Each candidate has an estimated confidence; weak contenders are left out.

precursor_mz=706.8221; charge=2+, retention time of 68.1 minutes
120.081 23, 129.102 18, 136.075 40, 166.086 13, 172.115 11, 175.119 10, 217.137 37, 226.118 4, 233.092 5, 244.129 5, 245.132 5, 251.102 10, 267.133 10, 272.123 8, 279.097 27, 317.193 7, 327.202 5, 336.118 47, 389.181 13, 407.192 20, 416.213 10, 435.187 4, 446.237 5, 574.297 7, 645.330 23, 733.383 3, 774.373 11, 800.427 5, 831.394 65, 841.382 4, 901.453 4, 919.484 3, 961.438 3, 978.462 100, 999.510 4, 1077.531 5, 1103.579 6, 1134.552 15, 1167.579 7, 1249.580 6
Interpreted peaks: 120.081 -> imm. F, 136.075 -> imm. Y, 175.119 -> y1, 251.102 -> a2, 272.123 -> DGV internal, 279.097 -> b2, 317.193 -> y3, 336.118 -> b3, 407.192 -> y8-H2O 2+, 435.187 -> b4, 446.237 -> y4, 574.297 -> y5, 645.330 -> y6, 774.373 -> y7, 831.394 -> y8, 961.438 -> y9-NH3, 978.462 -> y9, 1077.531 -> y10, 1134.552 -> y11, 1249.580 -> y12
First choice: YDGVFGEAQEAAR
Estimated probability: 0.99
Modified residues: none | Calculated mass: 1411.6368 Da | Precursor mass error: -5.1 ppm | Backbone bonds with an ion: 11 of 12 | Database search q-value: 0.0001 | Protein: J domain-containing protein (AXG93_2189s1230, A0A176WQV3) | Taxon: Marchantia polymorpha

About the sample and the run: Species sampled: Marchantia polymorpha. Peptides were produced with trypsin as the protease. How were the spectra acquired? On Orbitrap Exploris 480, using HCD.